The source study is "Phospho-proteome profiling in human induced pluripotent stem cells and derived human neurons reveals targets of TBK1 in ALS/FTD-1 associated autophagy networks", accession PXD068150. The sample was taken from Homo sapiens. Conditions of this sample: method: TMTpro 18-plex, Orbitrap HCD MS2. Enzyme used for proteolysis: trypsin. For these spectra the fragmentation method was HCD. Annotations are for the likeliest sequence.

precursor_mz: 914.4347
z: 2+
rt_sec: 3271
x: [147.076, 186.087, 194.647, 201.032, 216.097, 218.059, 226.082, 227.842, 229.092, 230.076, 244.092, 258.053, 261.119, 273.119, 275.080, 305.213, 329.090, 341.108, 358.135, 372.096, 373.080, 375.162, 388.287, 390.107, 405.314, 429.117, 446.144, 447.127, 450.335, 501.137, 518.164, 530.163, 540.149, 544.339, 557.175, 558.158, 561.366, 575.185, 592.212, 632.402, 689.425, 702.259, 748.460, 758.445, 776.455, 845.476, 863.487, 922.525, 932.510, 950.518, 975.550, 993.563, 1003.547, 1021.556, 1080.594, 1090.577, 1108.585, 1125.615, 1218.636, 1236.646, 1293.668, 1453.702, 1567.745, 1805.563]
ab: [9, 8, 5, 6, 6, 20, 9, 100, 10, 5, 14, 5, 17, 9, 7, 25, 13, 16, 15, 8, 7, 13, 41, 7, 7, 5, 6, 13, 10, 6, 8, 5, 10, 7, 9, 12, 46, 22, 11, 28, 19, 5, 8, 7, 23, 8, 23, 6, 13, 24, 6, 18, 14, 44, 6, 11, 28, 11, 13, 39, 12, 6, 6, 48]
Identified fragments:
147.076  y(1)
261.119  y(2)
375.162  y(3)
592.212  y(5)
561.366  b(2)
632.402  b(3)
689.425  b(4)
776.455  b(5)
863.487  b(6)
950.518  b(7)
1021.556  b(8)
1108.585  b(9)
1236.646  b(10)
1293.668  b(11)
1453.702  b(12)
1567.745  b(13)
244.092  y(2)-NH3
358.135  y(3)-NH3
518.164  y(4)-NH3
575.185  y(5)-NH3
544.339  b(2)-NH3
758.445  b(5)-H2O
845.476  b(6)-H2O
932.510  b(7)-H2O
1003.547  b(8)-H2O
1090.577  b(9)-H2O
1218.636  b(10)-H2O
405.314  a(1)
748.460  a(5)
922.525  a(7)
993.563  a(8)
1080.594  a(9)
186.087  int(QG)
216.097  int(SQ)
218.059  int(GC(cam))
229.092  int(NN)
273.119  int(SQG)
275.080  int(C(cam)N)
446.144  int(GC(cam)NN)
305.213  intact tag
Proposed sequence: K(tmtpro)QAGSSSASQGC(cam)NNQ
How sure: 99%
Modified residues: a TMTpro tag on K1 and carbamidomethylation on C12
Molecular formula: C64[13C]7H119N23[15N]2O29S
Theoretical neutral mass: 1826.8502 Da
Backbone bonds with an ion: 13 of 14
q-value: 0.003
Protein's organism: Homo sapiens
Order taken from the database: K1-Q2